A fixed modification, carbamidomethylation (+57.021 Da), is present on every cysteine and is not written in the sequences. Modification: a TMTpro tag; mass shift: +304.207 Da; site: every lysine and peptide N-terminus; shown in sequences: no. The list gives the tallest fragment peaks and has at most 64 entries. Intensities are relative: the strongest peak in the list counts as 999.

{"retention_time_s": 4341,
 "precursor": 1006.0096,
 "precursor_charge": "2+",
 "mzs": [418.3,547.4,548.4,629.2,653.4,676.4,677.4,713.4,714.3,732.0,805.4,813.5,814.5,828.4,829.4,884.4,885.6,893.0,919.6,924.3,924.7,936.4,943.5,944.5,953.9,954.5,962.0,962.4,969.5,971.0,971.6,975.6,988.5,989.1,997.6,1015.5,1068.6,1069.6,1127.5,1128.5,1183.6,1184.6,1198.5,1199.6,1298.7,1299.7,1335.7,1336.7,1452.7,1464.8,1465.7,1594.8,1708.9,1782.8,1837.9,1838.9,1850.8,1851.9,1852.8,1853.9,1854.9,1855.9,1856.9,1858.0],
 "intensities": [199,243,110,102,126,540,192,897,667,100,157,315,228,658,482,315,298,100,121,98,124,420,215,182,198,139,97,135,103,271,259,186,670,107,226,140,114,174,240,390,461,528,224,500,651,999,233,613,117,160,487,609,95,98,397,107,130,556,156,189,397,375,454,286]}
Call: LEEHALADDYFVER [99%]
Modified residues: only the fixed ones
Chemical formula: C84[13C]7H136N20[15N]2O29
Theoretical neutral mass: 2010.0019 Da
Intensity explained: 31%
Bond coverage: 9 of 13
Source protein: Citrate synthase (KY5_2891c, A0A291Q874)
Position in protein: 347-360
Annotation: b(1) (418.3); b(2) (547.4); b(2) isotope (548.4); b(3) (676.4); b(3) isotope (677.4); y(5) (713.4); b(4) (813.5); y(6) (828.4); b(5) (884.4); y(7) (943.5); b(6) (997.6); b(7) (1068.6); y(9) (1127.5); b(8) (1183.6); y(10) (1198.5); b(9) (1298.7); y(11) (1335.7); y(12) (1464.8)

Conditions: The specimen is from Streptomyces formicae. Experimental condition: material: whole-cell biomass; medium: SFM agar; time: 5 days growth. Enzyme used for proteolysis: trypsin. Mass spectrometer: Orbitrap Eclipse. Fragmentation method: CID. MS2 resolution: low (0.5 m/z tolerance).